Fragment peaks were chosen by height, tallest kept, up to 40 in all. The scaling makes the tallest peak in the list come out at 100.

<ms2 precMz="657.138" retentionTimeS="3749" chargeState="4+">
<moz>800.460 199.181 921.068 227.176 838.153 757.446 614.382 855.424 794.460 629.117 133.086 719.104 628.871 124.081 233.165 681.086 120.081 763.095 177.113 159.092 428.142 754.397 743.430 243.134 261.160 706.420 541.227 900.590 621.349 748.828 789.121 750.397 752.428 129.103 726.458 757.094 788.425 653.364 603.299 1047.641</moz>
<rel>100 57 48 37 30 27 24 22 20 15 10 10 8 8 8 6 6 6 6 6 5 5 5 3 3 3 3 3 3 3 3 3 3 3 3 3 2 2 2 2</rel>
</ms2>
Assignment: ILEDNSIPQVKDIIFAIKKTLNI (fairly high)
Modifications: none | Molecular formula: C121H205N29O35 | Cleavages seen: 7 of 22 | Protein match: Pyruvate dehydrogenase E1 component subunit beta, mitochondrial (PDHB, P11177) | Location: 337-359 | Neutral mass: 2624.523 Da | Order not shown by the fragments: S6-I7, P8-F15, A16-I23
Identified fragments:
  900.590 y8
  921.068 y16^2
  614.382 y16^3
  681.086 y18^3
  719.104 y19^3
  757.446 y20^3
  800.460 y21^3
  838.153 y22^3
  628.871 y22^4
  227.176 b2
  199.181 a2
  233.165 int IF-CO
  243.134 int LE
  261.160 int IF
  120.081 imm F
  629.117 y22^4+i

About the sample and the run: The sample originates from Homo sapiens. Ions fragmented via HCD.